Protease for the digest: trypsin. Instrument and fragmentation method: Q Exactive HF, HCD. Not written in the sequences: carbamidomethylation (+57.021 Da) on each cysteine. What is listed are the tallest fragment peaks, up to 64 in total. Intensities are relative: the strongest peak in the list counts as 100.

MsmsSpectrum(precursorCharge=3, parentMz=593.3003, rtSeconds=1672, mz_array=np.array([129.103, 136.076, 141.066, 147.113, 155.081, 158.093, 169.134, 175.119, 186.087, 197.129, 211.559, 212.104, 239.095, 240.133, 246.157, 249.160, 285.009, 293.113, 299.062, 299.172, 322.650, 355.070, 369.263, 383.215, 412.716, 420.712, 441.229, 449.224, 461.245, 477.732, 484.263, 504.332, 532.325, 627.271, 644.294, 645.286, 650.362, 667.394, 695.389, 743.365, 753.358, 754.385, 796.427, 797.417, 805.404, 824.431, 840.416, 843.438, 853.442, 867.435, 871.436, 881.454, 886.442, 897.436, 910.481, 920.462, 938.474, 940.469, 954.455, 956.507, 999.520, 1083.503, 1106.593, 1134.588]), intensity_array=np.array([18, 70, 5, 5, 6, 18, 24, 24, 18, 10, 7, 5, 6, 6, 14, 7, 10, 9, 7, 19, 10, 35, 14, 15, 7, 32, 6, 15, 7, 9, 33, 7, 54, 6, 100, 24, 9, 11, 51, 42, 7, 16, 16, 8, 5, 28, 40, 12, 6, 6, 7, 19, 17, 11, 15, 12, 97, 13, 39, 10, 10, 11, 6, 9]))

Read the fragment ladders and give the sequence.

Since the precursor at m/z 593.3003 has charge 3+, its neutral mass is 1776.879 Da.

With water plus a proton (19.018) as the starting point, the y ladder from the C-terminus reads:
y1 175.119: +156.101 = R
y2 246.157: +71.038 = A
y3 383.215: +137.058 = H
y4 484.263: +101.048 = T
y5 644.294: +160.031 = C(+57.02)
y6 743.365: +99.071 = V
y7 840.416: +97.051 = P
y8 897.436: +57.020 = G
y9 954.455: +57.019 = G
y10 1083.503: +129.048 = E
Intact peptide (MH+) less the final y ion: 694.38 = an open gap

b ions read from the N-terminal end; the starting point is a proton (1.007):
b 369.263: +368.256 = an open gap
b 532.325: +163.062 = Y
b 695.389: +163.064 = Y
b 824.431: +129.042 = E
b 881.454: +57.023 = G
b 938.474: +57.020 = G
b 1134.588: +196.114 = perhaps P + V (order unknown)

Reading, N- to C-terminus: {368.256}YYEGGPVCTHAR (unresolved stretches are given as masses).

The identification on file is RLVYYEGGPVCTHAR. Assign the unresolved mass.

Gap 368.256 -> RLV (368.254)
The whole peptide comes to 1776.873 Da, against 1776.879 measured.

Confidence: 99%
Fragment matches:
175.119  y1
246.157  y2
383.215  y3
484.263  y4
644.294  y5
322.650  y5 2+
743.365  y6
840.416  y7
420.712  y7 2+
897.436  y8
449.224  y8 2+
954.455  y9
477.732  y9 2+
1083.503  y10
369.263  b3
532.325  b4
695.389  b5
824.431  b6
412.716  b6 2+
881.454  b7
441.229  b7 2+
938.474  b8
1134.588  b10
158.093  y1-NH3
627.271  y5-NH3
920.462  b8-H2O
504.332  a4
667.394  a5
910.481  a8
155.081  int(GP)
169.134  int(PV-CO)
197.129  int(PV)
212.104  int(GGP)
293.113  int(YE)
136.076  imm. Y